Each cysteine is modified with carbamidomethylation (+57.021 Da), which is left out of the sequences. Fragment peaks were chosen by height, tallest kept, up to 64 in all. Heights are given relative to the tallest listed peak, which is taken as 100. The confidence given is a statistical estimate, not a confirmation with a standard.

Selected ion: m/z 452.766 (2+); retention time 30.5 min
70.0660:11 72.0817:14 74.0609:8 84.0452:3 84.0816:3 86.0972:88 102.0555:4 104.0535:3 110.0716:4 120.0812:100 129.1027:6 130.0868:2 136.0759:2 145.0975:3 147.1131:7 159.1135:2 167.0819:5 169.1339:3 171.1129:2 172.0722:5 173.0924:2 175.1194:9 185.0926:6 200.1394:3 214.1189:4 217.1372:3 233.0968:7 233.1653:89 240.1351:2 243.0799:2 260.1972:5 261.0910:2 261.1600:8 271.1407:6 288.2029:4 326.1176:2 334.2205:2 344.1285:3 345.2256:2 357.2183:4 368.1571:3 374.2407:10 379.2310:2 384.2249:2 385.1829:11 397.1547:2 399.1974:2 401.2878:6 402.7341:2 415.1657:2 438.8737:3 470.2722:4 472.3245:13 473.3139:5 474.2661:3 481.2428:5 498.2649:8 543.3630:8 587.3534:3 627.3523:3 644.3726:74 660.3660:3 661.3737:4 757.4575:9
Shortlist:
1. FIGNVNIK, 99%
Modified residues: none
Formula: C42H69N11O11
Matched intensity: 73%
Backbone bonds with an ion: 7 of 7
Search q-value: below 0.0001
Protein: LPS-assembly protein LptD (lptD, Q7N8V4)
Location: 68-75
Taxon: Photorhabdus laumondii
Residues the ladder does not order: none
Ion assignments: 72.08 = V immonium, 84.08 = K-NH3 immonium, 86.10 = L/I immonium, 120.08 = F immonium, 129.10 = y(1)-H2O, 130.09 = y(1)-NH3, 147.11 = y(1), 171.11 = int IG, 172.07 = int GN, 214.12 = int NV, 233.17 = a(2), 260.20 = y(2), 261.16 = b(2), 271.14 = int GNV, 374.24 = y(3), 379.23 = y(7)++, 384.22 = int IGNV, 385.18 = int GNVN, 473.31 = y(4), 587.35 = y(5), 627.35 = y(6)-NH3, 644.37 = y(6), 757.46 = y(7)

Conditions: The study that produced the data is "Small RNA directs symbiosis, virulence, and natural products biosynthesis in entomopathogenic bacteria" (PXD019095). organism=Photorhabdus laumondii. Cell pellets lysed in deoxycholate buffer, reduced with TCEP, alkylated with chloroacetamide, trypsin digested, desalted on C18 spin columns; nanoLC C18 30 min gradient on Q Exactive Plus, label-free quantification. Protein cleavage by trypsin.